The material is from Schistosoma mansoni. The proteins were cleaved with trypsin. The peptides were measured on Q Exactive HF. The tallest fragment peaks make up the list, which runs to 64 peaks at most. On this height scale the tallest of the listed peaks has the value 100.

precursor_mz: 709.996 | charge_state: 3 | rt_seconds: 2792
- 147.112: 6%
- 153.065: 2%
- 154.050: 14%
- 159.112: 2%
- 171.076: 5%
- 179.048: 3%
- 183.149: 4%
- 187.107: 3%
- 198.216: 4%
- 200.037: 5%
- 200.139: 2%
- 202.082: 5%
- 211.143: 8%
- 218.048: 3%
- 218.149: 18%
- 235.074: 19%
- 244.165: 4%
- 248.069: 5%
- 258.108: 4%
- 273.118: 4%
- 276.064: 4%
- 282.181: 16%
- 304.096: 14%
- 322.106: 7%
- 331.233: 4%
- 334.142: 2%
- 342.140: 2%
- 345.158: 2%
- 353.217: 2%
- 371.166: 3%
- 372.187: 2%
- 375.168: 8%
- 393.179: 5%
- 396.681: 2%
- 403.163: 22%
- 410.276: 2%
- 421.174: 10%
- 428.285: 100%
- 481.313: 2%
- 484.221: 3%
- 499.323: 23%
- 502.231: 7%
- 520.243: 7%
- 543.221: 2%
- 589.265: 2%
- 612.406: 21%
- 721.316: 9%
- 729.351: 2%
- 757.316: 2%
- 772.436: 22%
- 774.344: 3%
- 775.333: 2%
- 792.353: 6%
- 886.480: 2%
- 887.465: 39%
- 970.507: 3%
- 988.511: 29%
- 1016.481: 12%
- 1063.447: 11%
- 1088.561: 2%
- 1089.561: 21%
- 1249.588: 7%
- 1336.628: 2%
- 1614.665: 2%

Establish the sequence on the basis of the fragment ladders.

For the precursor at m/z 709.996 in charge state 3+, the neutral mass is 2126.966 Da.

y ions read from the C-terminal end; the starting point is water plus a proton (19.018):
y1 147.112: +128.094 = K
y2 218.149: +71.037 = A
y3 331.233: +113.084 = L/I
y4 428.285: +97.052 = P
y5 499.323: +71.038 = A
y6 612.406: +113.083 = L/I
y7 772.436: +160.030 = C(+57.02)
y8 887.465: +115.029 = a gap consistent with D
y9 988.511: +101.046 = T
y10 1089.561: +101.050 = T
y11 1249.588: +160.027 = C(+57.02)
y12 1336.628: +87.040 = S
Gap from the last y ion to MH+: 791.35 = a stretch of undetermined residues

b series (read from the N-terminus; start 1.007, a proton):
b2 235.074: +234.067 = a gap consistent with M(+15.99) + S
b3 322.106: +87.032 = S
b4 421.174: +99.068 = V
b5 520.243: +99.069 = V
b7 721.316: +201.073 = a gap consistent with N + S
b8 792.353: +71.037 = A

Combined: (234.067 Da)SVV(201.073 Da)ASC(+57.02)TT(115.029 Da)C(+57.02)LAPLAK. These steps give only the mass of each gap. Read L as L or I.

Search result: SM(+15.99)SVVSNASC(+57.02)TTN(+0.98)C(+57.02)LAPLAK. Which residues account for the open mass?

234.067 Da is SM(+15.99), whose residues add up to 234.067.
201.073 Da is SN, whose residues add up to 201.075.
115.029 Da is N(+0.98), whose residues add up to 115.027.
Whole peptide: calculated 2126.965 Da, measured 2126.966.

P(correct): 0.99
Ions assigned: 147.11 (y1), 218.15 (y2), 331.23 (y3), 428.29 (y4), 499.32 (y5), 612.41 (y6), 772.44 (y7), 887.47 (y8), 988.51 (y9), 1089.56 (y10), 1249.59 (y11), 1336.63 (y12), 235.07 (b2), 322.11 (b3), 421.17 (b4), 520.24 (b5), 721.32 (b7), 792.35 (b8), 200.14 (y2-H2O), 410.28 (y4-H2O), 970.51 (y9-H2O), 171.08 (b2-CH4SO), 258.11 (b3-CH4SO), 304.10 (b3-H2O), 403.16 (b4-H2O), 502.23 (b5-H2O), 589.27 (b6-H2O), 774.34 (b8-H2O), 775.33 (b8-NH3), 393.18 (a4), 159.11 (int(SV-CO)), 183.15 (int(PL-CO)), 187.11 (int(SV)), 202.08 (int(SN)), 211.14 (int(PL)), 248.07 (int(SC(+57.02))), 273.12 (int(SNA)), 276.06 (int(N(+0.98)C(+57.02))), 282.18 (int(LAP)), 334.14 (int(M(+15.99)SV)), 345.16 (int(C(+57.02)LA)), 353.22 (int(APLA)), 372.19 (int(VSNA))